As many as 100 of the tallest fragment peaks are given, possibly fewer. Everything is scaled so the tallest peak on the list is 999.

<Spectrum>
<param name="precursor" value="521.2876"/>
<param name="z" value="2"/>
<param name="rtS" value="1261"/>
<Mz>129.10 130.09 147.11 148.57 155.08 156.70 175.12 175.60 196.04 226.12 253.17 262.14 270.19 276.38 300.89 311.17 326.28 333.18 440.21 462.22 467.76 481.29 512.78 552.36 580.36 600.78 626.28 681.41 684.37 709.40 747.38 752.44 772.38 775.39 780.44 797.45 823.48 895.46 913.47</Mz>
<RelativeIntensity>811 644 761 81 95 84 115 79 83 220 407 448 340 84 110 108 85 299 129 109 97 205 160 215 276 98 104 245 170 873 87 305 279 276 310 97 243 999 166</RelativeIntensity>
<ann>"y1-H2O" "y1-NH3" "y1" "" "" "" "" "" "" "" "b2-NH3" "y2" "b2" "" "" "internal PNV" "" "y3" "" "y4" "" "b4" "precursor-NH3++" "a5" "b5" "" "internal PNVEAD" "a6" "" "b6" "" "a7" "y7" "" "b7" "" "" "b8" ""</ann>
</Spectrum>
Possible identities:
1. IRPNVEADK: 99%
Mods: none
Molecular formula: C44H76N14O15
Mass error: -0.8 ppm
Intensity explained: 77%
Bonds covered: 6 of 8
Residues the ladder does not order: I1-R2, P3-N4

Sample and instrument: Source organism: Marchantia polymorpha. Proteolysis: trypsin. The spectra come from Orbitrap Exploris 480, and fragmentation was by HCD.